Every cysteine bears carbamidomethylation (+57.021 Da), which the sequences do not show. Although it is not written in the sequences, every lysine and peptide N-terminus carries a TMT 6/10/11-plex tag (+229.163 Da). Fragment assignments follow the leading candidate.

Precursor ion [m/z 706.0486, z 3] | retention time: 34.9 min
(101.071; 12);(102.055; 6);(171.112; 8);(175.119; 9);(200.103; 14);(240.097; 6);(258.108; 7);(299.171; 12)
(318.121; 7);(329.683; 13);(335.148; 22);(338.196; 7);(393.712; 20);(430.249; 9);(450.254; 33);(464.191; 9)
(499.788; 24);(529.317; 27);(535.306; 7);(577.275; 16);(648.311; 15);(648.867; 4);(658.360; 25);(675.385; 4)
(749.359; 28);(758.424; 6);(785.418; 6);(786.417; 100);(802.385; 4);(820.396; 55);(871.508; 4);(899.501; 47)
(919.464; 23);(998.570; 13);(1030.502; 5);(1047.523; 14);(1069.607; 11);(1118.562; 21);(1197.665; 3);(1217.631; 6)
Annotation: imm Q 101.071 | imm E 102.055 | internal-AV 171.112 | y1 175.119 | internal-AQ 200.103 | internal-EQ-H2O 240.097 | internal-EQ 258.108 | internal-VAQ 299.171 | y2-NH3 318.121 | y2 335.148 | b2 430.249 | y3 464.191 | b3 529.317 | y4 577.275 | y5 648.311 | b4 658.360 | y6 749.359 | a5 758.424 | b5 786.417 | y7-H2O 802.385 | y7 820.396 | a6 871.508 | b6 899.501 | y8 919.464 | b7 998.570 | y9-NH3 1030.502 | y9 1047.523 | b8 1069.607 | y10 1118.562 | b9 1197.665 | y11 1217.631
Best hit: EAVEQIVAQVATALECR [almost certain]
Mods: only the fixed ones | Formula: C87[13C]4H155N24[15N]O30S | Error: +2.0 ppm | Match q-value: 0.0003 | Source protein: Arginine biosynthesis bifunctional protein ArgJ (argJ, A0A5P6NBS3) | Protein's organism: Qipengyuania flava | Order not shown by the fragments: E1-A2

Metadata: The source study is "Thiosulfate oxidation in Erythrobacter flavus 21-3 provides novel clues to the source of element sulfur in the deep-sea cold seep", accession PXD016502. The sample under study is from Qipengyuania flava. Sample conditions: strain: 21-3; genome: CP032228; material: cells; genotype: wild type; medium: 2216E marine broth in artificial seawater. Proteins were digested with trypsin. For these measurements the instrument was Q Exactive Plus and fragmentation was done by HCD.